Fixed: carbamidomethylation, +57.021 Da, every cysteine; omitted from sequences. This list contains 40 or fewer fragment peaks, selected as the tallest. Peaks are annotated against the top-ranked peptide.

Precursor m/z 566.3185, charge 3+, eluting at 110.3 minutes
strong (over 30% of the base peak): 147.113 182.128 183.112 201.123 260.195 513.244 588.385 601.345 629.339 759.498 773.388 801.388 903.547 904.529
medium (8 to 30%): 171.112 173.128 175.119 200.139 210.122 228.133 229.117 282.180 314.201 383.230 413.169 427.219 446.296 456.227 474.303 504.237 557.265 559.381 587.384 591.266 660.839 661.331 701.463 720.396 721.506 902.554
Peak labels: 147.113 [y(1)] | 260.195 [y(2)] | 446.296 [y(4)] | 559.381 [y(5)] | 759.498 [y(7)] | 557.265 [b(5)] | 801.388 [b(7)] | 513.244 [b(9) 2+] | 504.237 [b(9)-H2O 2+] | 660.839 [b(12)-H2O 2+] | 661.331 [b(12)-NH3 2+] | 773.388 [a(7)] | 173.128 [internal-SI-CO] | 183.112 [internal-SI-H2O] | 201.123 [internal-SI]
Match: GDVREPFHSILSVLK
Confidence: 0.99
Theoretical neutral mass: 1695.9308 Da
Protein: NAD(P)H-hydrate epimerase (NAXE, Q8NCW5)
Location: 194-208
Residues the ladder does not order: G1-E5, P6-F7, S12-V13

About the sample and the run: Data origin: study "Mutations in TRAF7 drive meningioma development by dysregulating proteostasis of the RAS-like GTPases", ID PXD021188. The sample is from Homo sapiens. The study asks how loss of the E3 ubiquitin ligase TRAF7, mutated in meningioma, rewires the proteome of primary meningeal cells. These shotgun proteome runs likely compare TRAF7 knockdown (shTRAF7) with GFP control knockdown (shGFP), in triplicate. Experimental condition: material: primary meningeal cells; extract: tryptic digest, total proteome. Peptides were generated by digestion with trypsin. Note that the instrument was Q Exactive HF.